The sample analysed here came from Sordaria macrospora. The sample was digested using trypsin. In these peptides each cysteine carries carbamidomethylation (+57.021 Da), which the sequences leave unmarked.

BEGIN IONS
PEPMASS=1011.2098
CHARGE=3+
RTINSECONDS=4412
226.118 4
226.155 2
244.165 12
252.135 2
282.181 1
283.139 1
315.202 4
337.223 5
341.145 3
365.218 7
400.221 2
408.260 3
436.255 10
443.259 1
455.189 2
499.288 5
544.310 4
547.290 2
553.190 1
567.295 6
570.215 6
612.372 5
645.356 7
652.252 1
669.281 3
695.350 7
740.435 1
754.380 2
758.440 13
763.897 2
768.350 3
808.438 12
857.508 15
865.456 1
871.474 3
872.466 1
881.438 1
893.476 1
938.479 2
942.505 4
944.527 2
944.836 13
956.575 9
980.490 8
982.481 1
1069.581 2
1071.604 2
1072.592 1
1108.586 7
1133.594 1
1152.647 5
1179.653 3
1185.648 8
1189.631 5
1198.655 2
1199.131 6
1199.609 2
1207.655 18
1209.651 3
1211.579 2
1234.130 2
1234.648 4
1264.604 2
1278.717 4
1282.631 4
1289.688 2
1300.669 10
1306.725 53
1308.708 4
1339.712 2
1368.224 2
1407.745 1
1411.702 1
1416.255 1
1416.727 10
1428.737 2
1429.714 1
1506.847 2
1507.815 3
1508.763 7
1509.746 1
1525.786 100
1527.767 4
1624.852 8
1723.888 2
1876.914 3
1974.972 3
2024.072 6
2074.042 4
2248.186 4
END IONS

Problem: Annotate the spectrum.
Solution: 244.165 (y2 +PK), 315.202 (y3 +A), 443.259 (y4 +Q), 544.310 (y5 +T), 645.356 (y6 +T), 758.440 (y7 +L), 857.508 (y8 +V), 956.575 (y9 +V), 1071.604 (y10 +D), 1185.648 (y11 +N), 1300.669 (y12 +D), 1428.737 (y13 +Q), 1525.786 (y14 +P), 1624.852 (y15 +V), 2024.072 (y19), 1234.130 (y23^2+), 1416.255 (y27^2+), 1308.708 (b13), 1506.847 (b15 +VV), 226.155 (y2-H2O), 740.435 (y7-H2O), 1411.702 (y13-NH3), 1508.763 (y14-NH3), 754.380 (y14-H2O^2+), 2248.186 (y21-NH3), 1189.631 (y22-H2O^2+), 226.118 (internal-PQ), 252.135 (internal-PGP), 282.181 (internal-PLA), 341.145 (internal-PQD), 365.218 (internal-IPGP), 400.221 (internal-GDKV), 436.255 (internal-PGPLA), 455.189 (internal-PQDN), 567.295 (internal-PGPLAM), 570.215 (internal-PQDND), 669.281 (internal-PQDNDV)

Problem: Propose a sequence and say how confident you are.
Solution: SIPGPLAMQIGDKVVPQDNDVVLTTQAPK
Reliability: firm
Runners-up: none found

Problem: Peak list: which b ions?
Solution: b13 and b15.